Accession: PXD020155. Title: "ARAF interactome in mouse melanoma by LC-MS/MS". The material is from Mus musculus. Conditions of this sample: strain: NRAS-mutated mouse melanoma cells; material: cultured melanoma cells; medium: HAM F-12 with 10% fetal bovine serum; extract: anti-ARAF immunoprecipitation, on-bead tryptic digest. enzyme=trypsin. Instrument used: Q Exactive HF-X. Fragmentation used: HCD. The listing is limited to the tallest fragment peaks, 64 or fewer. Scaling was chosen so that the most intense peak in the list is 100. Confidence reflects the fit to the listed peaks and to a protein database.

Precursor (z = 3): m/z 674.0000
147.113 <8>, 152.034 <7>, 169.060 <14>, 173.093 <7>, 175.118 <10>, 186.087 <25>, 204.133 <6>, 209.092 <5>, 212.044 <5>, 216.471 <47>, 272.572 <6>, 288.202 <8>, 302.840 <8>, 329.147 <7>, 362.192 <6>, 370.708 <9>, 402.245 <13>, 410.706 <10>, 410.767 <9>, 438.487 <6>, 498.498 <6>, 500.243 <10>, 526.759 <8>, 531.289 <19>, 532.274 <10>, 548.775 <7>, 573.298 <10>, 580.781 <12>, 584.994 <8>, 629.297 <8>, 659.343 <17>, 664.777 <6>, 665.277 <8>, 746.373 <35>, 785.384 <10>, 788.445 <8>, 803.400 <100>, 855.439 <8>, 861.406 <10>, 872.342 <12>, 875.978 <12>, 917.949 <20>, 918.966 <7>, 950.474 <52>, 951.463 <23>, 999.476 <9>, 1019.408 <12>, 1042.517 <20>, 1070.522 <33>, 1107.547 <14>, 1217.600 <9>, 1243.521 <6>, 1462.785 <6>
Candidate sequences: {"GQLERSPSGSAFGSQENLR": "99%"}
PTMs: none; Elemental formula: C83H134N28O31; Calculated monoisotopic mass: 2018.9770 Da; Cleavages seen: 12 of 18; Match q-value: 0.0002; From protein: Dedicator of cytokinesis protein 7 (Dock7, Q8R1A4); Organism: Mus musculus; Order taken from the database: G1-Q2, E4-S8, G9-S10
Peak identities: 175.118 is y1 +R; 288.202 is y2 +L; 402.245 is y3 +N; 531.289 is y4 +E; 659.343 is y5 +Q; 746.373 is y6 +S; 803.400 is y7 +G; 950.474 is y8 +F; 861.406 is y16++; 917.949 is y17++ +L; 186.087 is b2 +GQ; 855.439 is b8; 999.476 is b10 +GS; 500.243 is b10++; 1070.522 is b11 +A; 1217.600 is b12 +F; 785.384 is y7-H2O; 169.060 is b2-NH3; 526.759 is b11-H2O++; 629.297 is b13-NH3++; 1042.517 is a11; 329.147 is int(SPSG)